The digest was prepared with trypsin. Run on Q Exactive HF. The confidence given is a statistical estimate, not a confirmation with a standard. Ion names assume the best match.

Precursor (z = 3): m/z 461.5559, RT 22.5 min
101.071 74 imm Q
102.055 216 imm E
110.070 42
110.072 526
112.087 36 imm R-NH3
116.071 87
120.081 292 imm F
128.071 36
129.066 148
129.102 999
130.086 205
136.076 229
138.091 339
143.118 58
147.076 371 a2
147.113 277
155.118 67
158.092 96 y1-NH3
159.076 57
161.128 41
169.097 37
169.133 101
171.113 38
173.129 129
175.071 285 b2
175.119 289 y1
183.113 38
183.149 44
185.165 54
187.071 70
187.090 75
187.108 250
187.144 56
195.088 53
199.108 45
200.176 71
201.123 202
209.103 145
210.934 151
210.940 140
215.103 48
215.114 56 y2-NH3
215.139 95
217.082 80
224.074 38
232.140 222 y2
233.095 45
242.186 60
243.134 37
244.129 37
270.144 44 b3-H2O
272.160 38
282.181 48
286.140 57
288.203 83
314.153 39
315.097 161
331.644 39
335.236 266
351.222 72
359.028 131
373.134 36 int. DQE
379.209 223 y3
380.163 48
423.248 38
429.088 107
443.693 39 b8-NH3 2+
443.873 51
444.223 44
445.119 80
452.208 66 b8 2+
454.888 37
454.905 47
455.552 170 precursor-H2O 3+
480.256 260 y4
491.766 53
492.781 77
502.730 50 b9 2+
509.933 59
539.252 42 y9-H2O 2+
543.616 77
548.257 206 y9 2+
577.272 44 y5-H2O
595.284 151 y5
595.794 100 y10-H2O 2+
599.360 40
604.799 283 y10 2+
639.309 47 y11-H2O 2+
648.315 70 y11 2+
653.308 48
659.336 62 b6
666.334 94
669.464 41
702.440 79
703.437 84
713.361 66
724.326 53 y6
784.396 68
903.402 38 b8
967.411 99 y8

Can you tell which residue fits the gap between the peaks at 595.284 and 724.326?
The residue matching the gap of 129.042 is glutamate (E), residue mass 129.043.

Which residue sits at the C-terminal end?
R, arginine.

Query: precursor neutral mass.
Evaluating 3 × (m/z − 1.00728) gives 1381.646 Da.

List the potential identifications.
SSLKDQEDTFGR
Confidence: near certain

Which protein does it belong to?
Deferrochelatase (efeB, P39597), residues 288 to 299.

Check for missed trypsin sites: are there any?
The count is 1, after K4.